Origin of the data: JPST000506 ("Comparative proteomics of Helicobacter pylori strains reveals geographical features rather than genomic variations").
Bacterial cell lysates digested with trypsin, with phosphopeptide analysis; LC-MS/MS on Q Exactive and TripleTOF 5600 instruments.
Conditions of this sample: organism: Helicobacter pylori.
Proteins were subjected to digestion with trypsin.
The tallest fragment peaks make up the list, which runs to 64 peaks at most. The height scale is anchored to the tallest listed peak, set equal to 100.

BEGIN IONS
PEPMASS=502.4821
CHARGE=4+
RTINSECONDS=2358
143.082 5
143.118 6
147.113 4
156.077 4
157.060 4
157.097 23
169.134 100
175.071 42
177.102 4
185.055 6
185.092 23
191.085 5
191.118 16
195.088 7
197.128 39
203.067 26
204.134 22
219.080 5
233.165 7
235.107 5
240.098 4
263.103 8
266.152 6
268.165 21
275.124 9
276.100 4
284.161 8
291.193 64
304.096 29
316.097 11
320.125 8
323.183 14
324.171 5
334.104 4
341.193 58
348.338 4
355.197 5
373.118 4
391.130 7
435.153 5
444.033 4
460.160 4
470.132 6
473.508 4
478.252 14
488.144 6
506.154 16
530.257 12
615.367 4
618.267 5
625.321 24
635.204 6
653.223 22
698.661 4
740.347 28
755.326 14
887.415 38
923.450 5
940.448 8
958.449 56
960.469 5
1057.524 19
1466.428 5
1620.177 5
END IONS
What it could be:
1. DSMGDFLSPVAFDFHHGK (very strong)
PTMs: none
Chemical formula: C91H127N23O27S
Mass error: +0.0 ppm
Matched intensity: 80%
Neutral mass: 2005.899 Da
Order not shown by the fragments: D1-S2, L7-P9
Ions assigned:
* 147.113 = y1+
* 204.134 = y2+
* 341.193 = y3+
* 478.252 = y4+
* 625.321 = y5+
* 740.347 = y6+
* 887.415 = y7+
* 958.449 = y8+
* 1057.524 = y9+
* 203.067 = b2+
* 334.104 = b3+
* 391.130 = b4+
* 506.154 = b5+
* 653.223 = b6+
* 323.183 = y3-H2O+
* 324.171 = y3-NH3+
* 940.448 = y8-H2O+
* 185.055 = b2-H2O+
* 316.097 = b3-H2O+
* 373.118 = b4-H2O+
* 488.144 = b5-H2O+
* 175.071 = a2+
* 157.097 = int. SP-CO
* 169.134 = int. PV-CO
* 185.092 = int. SP
* 191.085 = int. SM-CO
* 195.088 = int. HG
* 197.128 = int. PV
* 219.080 = int. SM
* 235.107 = int. DF-CO
* 263.103 = int. DF
* 266.152 = int. SPV-H2O
* 268.165 = int. PVA
* 275.124 = int. HH
* 276.100 = int. SMG
* 284.161 = int. SPV
* 304.096 = int. MGD
* 320.125 = int. GDF
* 355.197 = int. SPVA
* 530.257 = int. PVAFD